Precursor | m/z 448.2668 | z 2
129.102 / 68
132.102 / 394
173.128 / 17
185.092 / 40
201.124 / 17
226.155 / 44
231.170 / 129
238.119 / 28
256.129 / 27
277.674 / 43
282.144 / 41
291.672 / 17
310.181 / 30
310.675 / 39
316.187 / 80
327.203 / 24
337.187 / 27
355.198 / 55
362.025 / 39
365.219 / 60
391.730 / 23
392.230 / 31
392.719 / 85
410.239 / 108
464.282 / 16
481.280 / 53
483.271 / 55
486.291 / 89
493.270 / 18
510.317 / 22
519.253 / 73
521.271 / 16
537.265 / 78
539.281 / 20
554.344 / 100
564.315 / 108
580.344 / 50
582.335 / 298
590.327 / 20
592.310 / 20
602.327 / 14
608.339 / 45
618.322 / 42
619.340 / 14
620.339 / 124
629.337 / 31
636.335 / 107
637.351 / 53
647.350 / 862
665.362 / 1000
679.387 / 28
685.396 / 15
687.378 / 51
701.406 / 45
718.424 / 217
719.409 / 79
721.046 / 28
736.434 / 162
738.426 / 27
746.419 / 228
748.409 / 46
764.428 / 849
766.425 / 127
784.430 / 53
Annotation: {"132.10": "y1", "231.17": "y2", "486.29": "y5", "226.16": "b2", "410.24": "b4", "564.32": "b6", "665.36": "b7", "764.43": "b8", "392.23": "b4-H2O", "647.35": "b7-H2O", "746.42": "b8-H2O", "736.43": "a8", "173.13": "internal TV-CO", "185.09": "internal PS", "201.12": "internal TV", "238.12": "internal PGT-H2O", "256.13": "internal PGT", "282.14": "internal PPS", "355.20": "internal PGTV", "537.27": "internal PPSPGT", "539.28": "internal PSPGTV"}
Suggested sequence: KPPSPGTVL
Match probability: 0.99
Next best: none
Chemical formula: C41H70N10O12
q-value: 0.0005
Measured neutral mass: 894.519 Da

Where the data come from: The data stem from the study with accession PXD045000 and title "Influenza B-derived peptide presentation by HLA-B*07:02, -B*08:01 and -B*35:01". The material is from Homo sapiens. Conditions of this sample: strain: C1R.B*07:02; material: B-lymphoblastoid cells; genotype: transfected with HLA-B*07:02; treatment: uninfected; extract: HLA class I peptides immunopurified with W6/32 antibody; fraction: pool 3. The peptides were not produced by a protease digestion step. The instrument was Q Exactive.